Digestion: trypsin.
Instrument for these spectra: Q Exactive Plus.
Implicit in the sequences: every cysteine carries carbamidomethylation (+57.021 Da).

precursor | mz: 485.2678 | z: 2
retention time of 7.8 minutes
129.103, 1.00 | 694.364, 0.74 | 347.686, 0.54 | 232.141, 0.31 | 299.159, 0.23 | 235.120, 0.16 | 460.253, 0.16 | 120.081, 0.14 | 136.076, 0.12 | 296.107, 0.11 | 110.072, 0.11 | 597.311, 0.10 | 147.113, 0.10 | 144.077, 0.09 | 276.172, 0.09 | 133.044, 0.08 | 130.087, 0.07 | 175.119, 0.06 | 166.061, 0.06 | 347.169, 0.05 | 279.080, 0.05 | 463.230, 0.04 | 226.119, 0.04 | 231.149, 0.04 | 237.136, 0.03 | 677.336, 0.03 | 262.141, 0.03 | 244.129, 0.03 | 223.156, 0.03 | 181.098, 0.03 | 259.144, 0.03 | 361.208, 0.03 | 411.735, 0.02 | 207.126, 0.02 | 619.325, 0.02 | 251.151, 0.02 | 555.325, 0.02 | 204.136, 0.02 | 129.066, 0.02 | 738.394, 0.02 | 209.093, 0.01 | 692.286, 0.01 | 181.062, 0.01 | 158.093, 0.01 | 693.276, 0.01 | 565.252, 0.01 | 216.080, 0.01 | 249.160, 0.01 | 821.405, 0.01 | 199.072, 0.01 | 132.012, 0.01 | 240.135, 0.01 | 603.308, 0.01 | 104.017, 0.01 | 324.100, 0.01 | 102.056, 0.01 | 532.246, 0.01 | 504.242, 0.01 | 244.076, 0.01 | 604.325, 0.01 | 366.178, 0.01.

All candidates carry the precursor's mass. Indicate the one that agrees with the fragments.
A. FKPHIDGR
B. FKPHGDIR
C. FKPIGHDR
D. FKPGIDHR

A
Matched b and y ions: 11 for A, 8 for B, 7 for C and 7 for D.

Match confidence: 0.99
Peak assignments:
* 694.364 = y6
* 347.686 = y6++
* 232.141 = y2
* 299.159 = y5++
* 235.120 = int. PH
* 460.253 = y4
* 120.081 = immonium F
* 110.072 = immonium H
* 597.311 = y5
* 276.172 = b2
* 175.119 = y1
* 347.169 = y3
* 463.230 = int. PHID
* 677.336 = y6-NH3
* 223.156 = int. HI-CO
* 259.144 = b2-NH3
* 411.735 = y7++
* 207.126 = int. PH-CO
* 251.151 = int. HI
* 738.394 = b6
* 158.093 = y1-NH3
* 366.178 = int. HID